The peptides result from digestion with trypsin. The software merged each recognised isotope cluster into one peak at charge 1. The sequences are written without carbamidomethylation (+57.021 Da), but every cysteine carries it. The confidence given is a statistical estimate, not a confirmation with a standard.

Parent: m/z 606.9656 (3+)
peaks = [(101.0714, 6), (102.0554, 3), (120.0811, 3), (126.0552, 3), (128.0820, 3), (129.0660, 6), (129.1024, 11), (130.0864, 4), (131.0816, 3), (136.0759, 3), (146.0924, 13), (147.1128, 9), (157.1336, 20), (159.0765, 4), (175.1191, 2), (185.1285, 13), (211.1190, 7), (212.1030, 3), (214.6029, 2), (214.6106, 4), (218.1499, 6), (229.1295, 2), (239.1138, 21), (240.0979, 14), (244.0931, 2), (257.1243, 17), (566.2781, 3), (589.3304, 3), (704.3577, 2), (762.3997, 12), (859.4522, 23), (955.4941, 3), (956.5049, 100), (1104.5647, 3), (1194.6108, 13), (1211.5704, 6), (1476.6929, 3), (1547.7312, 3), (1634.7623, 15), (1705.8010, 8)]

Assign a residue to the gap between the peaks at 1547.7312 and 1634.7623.
Between the peaks lies a gap of 87.0311, matching serine (S), for which the residue mass is 87.0320.

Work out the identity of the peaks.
{"102.06": "imm. E", "129.10": "y1-H2O", "130.09": "y1-NH3", "147.11": "y1", "157.13": "a2", "185.13": "b2", "218.15": "y2", "589.33": "y6", "704.36": "y7", "1104.56": "y11", "1476.69": "y14", "1547.73": "y15", "1634.76": "y16", "1705.80": "y17"}

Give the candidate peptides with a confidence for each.
1. LASAENESANKDSANVAK, probability 99%